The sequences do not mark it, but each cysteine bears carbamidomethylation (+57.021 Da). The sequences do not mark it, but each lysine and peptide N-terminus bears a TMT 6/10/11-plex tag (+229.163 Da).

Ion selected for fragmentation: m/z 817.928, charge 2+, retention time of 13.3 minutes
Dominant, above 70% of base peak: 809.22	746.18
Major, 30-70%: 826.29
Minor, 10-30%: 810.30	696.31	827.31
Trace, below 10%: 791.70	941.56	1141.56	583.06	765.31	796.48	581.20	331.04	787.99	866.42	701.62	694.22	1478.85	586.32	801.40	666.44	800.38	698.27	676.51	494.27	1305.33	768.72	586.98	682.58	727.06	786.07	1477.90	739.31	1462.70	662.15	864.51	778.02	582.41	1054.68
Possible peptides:
  TYSIDGPNASRPQ (0.99)
Mods: only the fixed ones
Calculated mass: 1633.8263 Da
Bond coverage: 7 of 12
Taxon: Homo sapiens
Order not shown by the fragments: P7-R11, P12-Q13
Assignments:
826.29	y(8)
1141.56	y(11) +SID
331.04	b(1) +T
494.27	b(2) +Y
581.20	b(3) +S
694.22	b(4) +I
866.42	b(6) +DG
696.31	b(11) 2+
666.44	a(4)
827.31	y(8) isotope

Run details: Material from Homo sapiens was analysed. The sample: material: cells (streptavidin-enriched proximity-labeled proteins); genotype: doxycycline-inducible AT1R-APEX overexpression; extract: biotin-streptavidin enrichment; method: TMT multiplexed labeling, Orbitrap. The sample was digested using trypsin. Fragmentation type: CID. Fragments were measured at unit resolution, so match them within 0.5 m/z.